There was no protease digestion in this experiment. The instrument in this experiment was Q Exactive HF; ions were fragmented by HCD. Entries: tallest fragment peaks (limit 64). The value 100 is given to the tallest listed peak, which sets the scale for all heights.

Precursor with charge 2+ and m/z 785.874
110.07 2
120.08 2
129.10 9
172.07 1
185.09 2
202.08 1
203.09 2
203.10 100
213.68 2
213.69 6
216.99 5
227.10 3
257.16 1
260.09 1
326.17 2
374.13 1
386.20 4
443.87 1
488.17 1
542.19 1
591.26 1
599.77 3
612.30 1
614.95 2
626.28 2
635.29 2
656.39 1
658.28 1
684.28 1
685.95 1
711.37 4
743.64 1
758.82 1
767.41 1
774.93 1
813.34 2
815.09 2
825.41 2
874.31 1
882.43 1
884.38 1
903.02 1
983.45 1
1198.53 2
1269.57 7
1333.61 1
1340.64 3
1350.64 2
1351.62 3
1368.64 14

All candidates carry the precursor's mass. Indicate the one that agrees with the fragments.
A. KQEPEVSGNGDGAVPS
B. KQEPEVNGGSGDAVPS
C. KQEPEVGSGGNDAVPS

B, which is KQEPEVNGGSGDAVPS.

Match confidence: 0.99
Ions assigned:
ion	m/z
int NG	172.07
y(2)-H2O	185.09
int GGS	202.08
y(2)	203.10
int EP	227.10
b(2)	257.16
int SGD	260.09
int PEV	326.17
b(3)	386.20
b(12) 2+	599.77
b(5)	612.30
b(13)-H2O 2+	626.28
b(13) 2+	635.29
b(6)	711.37
b(7)	825.41
b(8)	882.43
b(12)	1198.53
b(13)	1269.57
a(14)	1340.64
b(14)-H2O	1350.64
b(14)-NH3	1351.62
b(14)	1368.64